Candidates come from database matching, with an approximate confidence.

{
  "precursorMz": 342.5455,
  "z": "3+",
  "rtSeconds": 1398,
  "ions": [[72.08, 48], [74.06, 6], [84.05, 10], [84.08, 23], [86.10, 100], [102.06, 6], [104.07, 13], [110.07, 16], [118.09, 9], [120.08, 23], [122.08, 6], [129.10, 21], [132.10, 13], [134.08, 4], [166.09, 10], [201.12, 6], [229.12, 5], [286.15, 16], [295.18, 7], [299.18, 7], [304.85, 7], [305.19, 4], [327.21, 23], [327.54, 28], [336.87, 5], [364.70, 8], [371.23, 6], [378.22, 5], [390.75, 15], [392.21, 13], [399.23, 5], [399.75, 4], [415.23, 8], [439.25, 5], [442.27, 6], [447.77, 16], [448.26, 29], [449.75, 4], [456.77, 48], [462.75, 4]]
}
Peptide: RELPRKNL - secure
Modifications: none
Molecular formula: C44H80N16O12
Calculated mass: 1024.6142 Da
Precursor error: +0.5 ppm
Intensity explained: 37%
Cleavages seen: 4 of 7
Taxon: Homo sapiens
Precursor neutral mass: 1024.615 Da
Stretches of unproven order: R1-E2, P4-K6
Peak annotations:
- immonium L/I, 86.10
- immonium K-17, 84.08
- b2, 286.15
- b7^2, 447.77
- b6^2, 390.75
- y1, 132.10
- immonium E-18, 84.05
- immonium E, 102.06
- b7-17^2, 439.25
- b3, 399.23
- precursor-17^3, 336.87
- y2-17, 229.12

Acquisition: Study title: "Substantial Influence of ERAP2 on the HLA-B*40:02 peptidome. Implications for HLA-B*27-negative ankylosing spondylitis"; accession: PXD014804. Biological source: Homo sapiens. Sample details: strain: HMy2.C1R transfected with HLA-B*40:02; material: B lymphoblastoid cells; extract: HLA class I-bound peptides (W6/32 immunoaffinity, acid elution). These peptides were analyzed without prior protease digestion. The measurements used Q Exactive as the mass spectrometer and HCD for fragmentation.